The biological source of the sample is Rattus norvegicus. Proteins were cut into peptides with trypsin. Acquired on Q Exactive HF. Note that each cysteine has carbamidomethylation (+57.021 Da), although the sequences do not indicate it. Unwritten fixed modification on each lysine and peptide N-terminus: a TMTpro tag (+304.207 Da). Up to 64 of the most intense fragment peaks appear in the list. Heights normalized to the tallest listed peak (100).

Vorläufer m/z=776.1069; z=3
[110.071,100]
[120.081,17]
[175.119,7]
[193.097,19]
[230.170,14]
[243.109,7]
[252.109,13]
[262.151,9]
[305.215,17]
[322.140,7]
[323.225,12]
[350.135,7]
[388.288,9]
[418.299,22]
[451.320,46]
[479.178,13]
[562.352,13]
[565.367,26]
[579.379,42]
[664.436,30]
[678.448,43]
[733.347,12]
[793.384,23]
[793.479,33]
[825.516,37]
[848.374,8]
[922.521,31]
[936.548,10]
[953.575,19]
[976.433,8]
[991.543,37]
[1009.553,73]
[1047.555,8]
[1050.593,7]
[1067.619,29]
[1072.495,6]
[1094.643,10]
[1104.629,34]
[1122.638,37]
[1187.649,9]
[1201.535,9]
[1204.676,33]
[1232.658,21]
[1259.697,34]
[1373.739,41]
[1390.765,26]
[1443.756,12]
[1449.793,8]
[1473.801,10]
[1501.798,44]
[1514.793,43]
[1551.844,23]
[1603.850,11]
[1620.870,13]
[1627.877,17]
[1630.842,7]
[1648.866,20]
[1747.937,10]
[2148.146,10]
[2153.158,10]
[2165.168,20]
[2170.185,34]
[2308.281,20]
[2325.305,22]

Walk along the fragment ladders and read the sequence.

The neutral mass is 2325.299 Da for the 3+ precursor at m/z 776.1069.

The y ladder begins at 19.018 (water plus a proton) and is read from the C-terminus:
y1 451.320: +432.302 = K(+304.21)
y2 579.379: +128.059 = Q
y3 678.448: +99.069 = V
y4 825.516: +147.068 = F
y5 953.575: +128.059 = Q
y6 1067.619: +114.044 = N
y7 1204.676: +137.057 = H
The whole peptide (MH+) lies 1121.63 above the last y ion, matching residues not identified by this step

Beginning at a proton (1.007), read the b ions from the N-terminus:
b1 418.299: +417.292 = L/I with the terminal +304.21
b2 565.367: +147.068 = F
b3 664.436: +99.069 = V
b4 793.479: +129.043 = E
b5 922.521: +129.042 = E
b6 1009.553: +87.032 = S
b7 1122.638: +113.085 = L/I
b8 1259.697: +137.059 = H
b9 1373.739: +114.042 = N
b10 1501.798: +128.059 = Q
b11 1648.866: +147.068 = F
b12 1747.937: +99.071 = V
MH+ - H2O - last b ion: 560.36 = a mass that would fit K(+304.21) + Q

Peptide: LFVEESIHNQFVQK | calculated mass: 2325.298 Da. The masses do not tell L from I, so that choice is not read from the ladders.

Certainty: 0.99
Fragment matches: 110.07 -> imm(H); 120.08 -> imm(F); 243.11 -> int NQ; 252.11 -> int HN; 305.22 -> intact tag; 418.30 -> b1; 451.32 -> y1; 562.35 -> y2-NH3; 565.37 -> b2; 579.38 -> y2; 664.44 -> b3; 678.45 -> y3; 793.48 -> b4; 825.52 -> y4; 922.52 -> b5; 936.55 -> y5-NH3; 953.58 -> y5; 991.54 -> b6-H2O; 1009.55 -> b6; 1050.59 -> y6-NH3; 1067.62 -> y6; 1094.64 -> a7; 1104.63 -> b7-H2O; 1122.64 -> b7; 1187.65 -> y7-NH3; 1204.68 -> y7; 1259.70 -> b8; 1373.74 -> b9; 1473.80 -> a10; 1501.80 -> b10; 1620.87 -> a11; 1630.84 -> b11-H2O; 1648.87 -> b11; 1747.94 -> b12